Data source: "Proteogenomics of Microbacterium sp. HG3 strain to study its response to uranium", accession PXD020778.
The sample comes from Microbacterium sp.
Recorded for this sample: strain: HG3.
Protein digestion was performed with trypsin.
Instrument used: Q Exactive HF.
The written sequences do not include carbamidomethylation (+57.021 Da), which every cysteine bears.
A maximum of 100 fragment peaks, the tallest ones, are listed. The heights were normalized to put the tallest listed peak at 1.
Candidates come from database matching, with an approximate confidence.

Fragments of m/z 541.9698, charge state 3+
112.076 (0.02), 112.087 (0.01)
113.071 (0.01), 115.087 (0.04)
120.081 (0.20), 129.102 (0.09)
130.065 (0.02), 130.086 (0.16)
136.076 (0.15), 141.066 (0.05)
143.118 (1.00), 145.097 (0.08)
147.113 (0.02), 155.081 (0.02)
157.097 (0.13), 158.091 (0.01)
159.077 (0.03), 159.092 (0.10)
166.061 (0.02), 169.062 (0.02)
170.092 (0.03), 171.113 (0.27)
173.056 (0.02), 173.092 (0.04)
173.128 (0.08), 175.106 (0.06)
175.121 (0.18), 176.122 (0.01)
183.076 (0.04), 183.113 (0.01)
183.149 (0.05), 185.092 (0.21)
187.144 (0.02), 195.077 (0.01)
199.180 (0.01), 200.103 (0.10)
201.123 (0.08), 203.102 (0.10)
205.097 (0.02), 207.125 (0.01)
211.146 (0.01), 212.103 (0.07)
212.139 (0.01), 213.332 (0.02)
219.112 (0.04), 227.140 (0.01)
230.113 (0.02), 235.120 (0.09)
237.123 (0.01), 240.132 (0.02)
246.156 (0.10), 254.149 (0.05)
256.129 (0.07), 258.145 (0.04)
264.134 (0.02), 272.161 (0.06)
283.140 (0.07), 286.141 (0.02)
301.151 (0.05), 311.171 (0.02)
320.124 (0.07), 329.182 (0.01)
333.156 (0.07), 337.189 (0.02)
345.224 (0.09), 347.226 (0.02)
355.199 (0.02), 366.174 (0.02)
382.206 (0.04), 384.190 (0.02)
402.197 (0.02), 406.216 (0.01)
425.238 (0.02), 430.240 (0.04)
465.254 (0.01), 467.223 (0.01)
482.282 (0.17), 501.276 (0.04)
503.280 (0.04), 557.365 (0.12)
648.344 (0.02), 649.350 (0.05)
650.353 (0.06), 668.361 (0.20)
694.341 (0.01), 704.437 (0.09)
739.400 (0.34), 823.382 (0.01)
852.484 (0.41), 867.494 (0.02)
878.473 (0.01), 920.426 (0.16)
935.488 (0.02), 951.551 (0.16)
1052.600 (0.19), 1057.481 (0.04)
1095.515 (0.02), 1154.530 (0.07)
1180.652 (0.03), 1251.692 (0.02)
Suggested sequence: GITTAQTVLAWHVAR
ID confidence: high
Modifications: none; Formula: C73H118N22O20; Precursor mass error: -1.0 ppm; Matched intensity: 63%; Bond coverage: 13 of 14; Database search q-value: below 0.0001; Stretches of unproven order: G1-I2
Assigned peaks: 112.087 immonium R-17; 143.118 a2; 145.097 int TA-28; 155.081 int TA-18; 158.091 y1-17; 159.092 immonium W; 171.113 b2; 173.092 int TA; 173.128 int TV-28; 175.106 int TT-28; 175.121 y1; 183.113 int TV-18; 185.092 int TT-18; 200.103 int AQ; 201.123 int TV; 203.102 int TT; 212.103 int QT-18; 230.113 int QT; 246.156 y2; 254.149 b3-18; 272.161 b3; 283.140 int TAQ-18; 301.151 int TAQ; 311.171 int QTV-18; 329.182 int QTV; 345.224 y3; 355.199 b4-18; 402.197 int TTAQ; 465.254 y4-17; 482.282 y4; 668.361 y5; 739.400 y6; 852.484 y7; 867.494 b9-18; 951.551 y8; 1052.600 y9; 1180.652 y10; 1251.692 y11
Apparently also in the isolation window: FGDLFAPGTR (2+), giving 205.097 b2; 320.124 b3; 430.240 y4; 501.276 y5; 648.344 y6